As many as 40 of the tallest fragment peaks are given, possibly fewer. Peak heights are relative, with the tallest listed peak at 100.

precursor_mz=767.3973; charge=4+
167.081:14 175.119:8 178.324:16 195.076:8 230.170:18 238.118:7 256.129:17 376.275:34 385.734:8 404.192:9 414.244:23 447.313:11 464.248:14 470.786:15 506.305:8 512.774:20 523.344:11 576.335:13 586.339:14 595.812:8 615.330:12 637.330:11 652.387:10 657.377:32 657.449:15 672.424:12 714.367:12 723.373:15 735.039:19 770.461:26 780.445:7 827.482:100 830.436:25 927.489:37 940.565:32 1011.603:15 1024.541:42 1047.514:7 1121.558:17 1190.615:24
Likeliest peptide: [+229.1629]-QVEALGLATGVSPAPGTPS[+79.9663]PPPAATVTDR
Probability correct: 90%
Molecular formula: C128[13C]4H218N34[15N]O46P
Calculated monoisotopic mass: 3065.5637 Da
Mass error: -1.2 ppm
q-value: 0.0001
Source protein: Smoothelin-like protein 2 (Smtnl2, Q8CI12)
Labelled peaks: 175.119 = y1; 830.436 = y8; 927.489 = y9; 464.248 = y9^2; 1024.541 = y10; 512.774 = y10^2; 586.339 = b3; 657.377 = b4; 770.461 = b5; 827.482 = b6; 940.565 = b7; 1011.603 = b8; 1190.615 = y12-H3PO4; 595.812 = y12-H3PO4^2; 723.373 = y15-H3PO4^2; 238.118 = int SPA-H2O; 256.129 = int SPA; 230.170 = tag ion

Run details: The biological source of the sample is Mus musculus. Experimental condition: strain: C57BL/6J; material: quadriceps muscle; extract: TiO2 phosphopeptide enrichment (acetyl-lysine flow-through); sex: male; mixed groups: young, aged, aged + Corylin, pooled reference. Cleaved with trypsin. The instrument was Orbitrap Fusion Lumos.